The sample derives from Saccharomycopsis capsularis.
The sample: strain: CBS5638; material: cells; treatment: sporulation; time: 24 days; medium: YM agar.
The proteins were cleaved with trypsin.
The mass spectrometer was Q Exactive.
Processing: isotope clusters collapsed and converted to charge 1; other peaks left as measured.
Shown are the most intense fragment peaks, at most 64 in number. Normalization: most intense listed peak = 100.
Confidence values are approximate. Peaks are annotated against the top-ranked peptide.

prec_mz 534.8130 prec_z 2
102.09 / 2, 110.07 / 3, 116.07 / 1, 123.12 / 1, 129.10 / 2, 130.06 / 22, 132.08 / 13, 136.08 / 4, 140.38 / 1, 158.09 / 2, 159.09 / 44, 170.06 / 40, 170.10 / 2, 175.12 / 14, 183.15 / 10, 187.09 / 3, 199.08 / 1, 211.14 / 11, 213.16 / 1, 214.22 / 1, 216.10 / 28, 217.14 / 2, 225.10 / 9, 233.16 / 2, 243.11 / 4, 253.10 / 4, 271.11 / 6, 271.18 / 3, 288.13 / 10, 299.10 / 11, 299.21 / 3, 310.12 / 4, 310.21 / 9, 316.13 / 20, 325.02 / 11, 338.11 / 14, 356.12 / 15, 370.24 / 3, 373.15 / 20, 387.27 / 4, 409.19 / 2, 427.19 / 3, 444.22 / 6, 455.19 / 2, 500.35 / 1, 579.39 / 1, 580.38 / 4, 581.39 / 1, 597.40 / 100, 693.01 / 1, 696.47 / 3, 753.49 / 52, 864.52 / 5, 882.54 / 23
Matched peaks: -
Likeliest peptide: no confident match
Measured neutral mass: 1067.611 Da